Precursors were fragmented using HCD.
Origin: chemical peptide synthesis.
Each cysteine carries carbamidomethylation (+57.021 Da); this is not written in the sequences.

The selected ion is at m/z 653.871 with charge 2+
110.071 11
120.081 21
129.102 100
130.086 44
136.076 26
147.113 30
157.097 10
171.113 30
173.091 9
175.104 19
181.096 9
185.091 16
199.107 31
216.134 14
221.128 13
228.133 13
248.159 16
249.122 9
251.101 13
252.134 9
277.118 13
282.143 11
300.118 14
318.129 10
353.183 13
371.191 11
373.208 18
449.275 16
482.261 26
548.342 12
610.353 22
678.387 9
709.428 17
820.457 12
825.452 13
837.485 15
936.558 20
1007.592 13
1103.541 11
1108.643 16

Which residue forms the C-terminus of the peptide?
The residue is lysine (K).

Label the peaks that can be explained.
120.081 → immonium F
129.102 → y1-H2O
130.086 → y1-NH3
147.113 → y1
171.113 → a2
173.091 → internal-TA
181.096 → b2-H2O
199.107 → b2
216.134 → internal-KS
221.128 → internal-FT-CO
228.133 → internal-VQ
248.159 → y2
249.122 → internal-FT
282.143 → b3-H2O
353.183 → b4-H2O
371.191 → b4
482.261 → y4
610.353 → y5
709.428 → y6
820.457 → y7-NH3
837.485 → y7
936.558 → y8
1007.592 → y9
1108.643 → y10

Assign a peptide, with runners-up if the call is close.
TPTAVQVKSFTK
Assignment confidence: 0.99

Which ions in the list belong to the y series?
y1, y2, y4, y5, y6, y7, y8, y9 and y10.

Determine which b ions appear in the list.
b2 and b4.

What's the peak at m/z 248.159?
The ion at m/z 248.159 is y2, corresponding to the last 2 residues (TK), charge 1+.